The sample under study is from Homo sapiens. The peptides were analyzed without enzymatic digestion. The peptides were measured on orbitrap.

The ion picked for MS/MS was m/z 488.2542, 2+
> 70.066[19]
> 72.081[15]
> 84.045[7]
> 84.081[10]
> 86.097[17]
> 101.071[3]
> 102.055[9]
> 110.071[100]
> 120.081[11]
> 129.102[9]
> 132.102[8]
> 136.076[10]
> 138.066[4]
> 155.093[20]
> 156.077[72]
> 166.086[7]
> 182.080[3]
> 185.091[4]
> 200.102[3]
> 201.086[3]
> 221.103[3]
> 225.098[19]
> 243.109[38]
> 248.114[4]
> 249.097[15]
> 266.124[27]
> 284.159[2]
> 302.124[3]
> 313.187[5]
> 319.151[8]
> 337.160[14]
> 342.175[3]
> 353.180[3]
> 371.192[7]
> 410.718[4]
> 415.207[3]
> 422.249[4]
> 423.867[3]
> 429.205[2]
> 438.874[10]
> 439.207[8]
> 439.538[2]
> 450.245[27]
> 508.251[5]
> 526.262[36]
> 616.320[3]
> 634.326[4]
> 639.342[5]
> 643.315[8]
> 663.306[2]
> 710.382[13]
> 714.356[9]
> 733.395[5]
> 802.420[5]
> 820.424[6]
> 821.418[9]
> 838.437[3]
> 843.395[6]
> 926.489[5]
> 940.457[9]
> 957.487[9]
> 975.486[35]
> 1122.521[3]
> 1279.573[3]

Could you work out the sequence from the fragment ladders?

Precursor m/z 488.2542, charge 2+, neutral mass 974.494 Da.

We read the y series from the C-terminus, starting from water plus a proton (19.018):
y1 156.077: +137.059 = H
y2 243.109: +87.032 = S
y3 342.175: +99.066 = V
y4 429.205: +87.030 = S
y5 526.262: +97.057 = P
y6 639.342: +113.080 = L/I
y7 710.382: +71.040 = A
y8 838.437: +128.055 = Q
Remainder from the last y ion to MH+: 137.06 = H

b ladder (N-terminus first), start = proton (1.007):
b2 266.124: +265.117 = possibly H + Q (order not shown)
b3 337.160: +71.036 = A
b4 450.245: +113.085 = L/I
b6 634.326: +184.081 = possibly P + S (order not shown)
b7 733.395: +99.069 = V
b8 820.424: +87.029 = S
Beyond the last b ion, up to the whole peptide (MH+, less water): 137.07 = H

This spectrum was matched to HQALPSVSH, which has a computed mass of 974.493 Da. Note that the steps do not separate L from I.

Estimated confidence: 99%
What each peak is:
70.066 imm. P
72.081 imm. V
84.045 imm. Q-NH3
86.097 imm. L/I
101.071 imm. Q
110.071 imm. H
138.066 y1-H2O
156.077 y1
185.091 int(PS)
200.102 int(QA)
225.098 y2-H2O
243.109 y2
248.114 b2-H2O
249.097 b2-NH3
266.124 b2
284.159 int(PSV)
313.187 int(QAL)
319.151 b3-H2O
337.160 b3
342.175 y3
371.192 int(PSVS)
410.718 b8++
422.249 a4
429.205 y4
450.245 b4
508.251 y5-H2O
526.262 y5
616.320 b6-H2O
634.326 b6
639.342 y6
710.382 y7
733.395 b7
802.420 b8-H2O
820.424 b8
821.418 y8-NH3
838.437 y8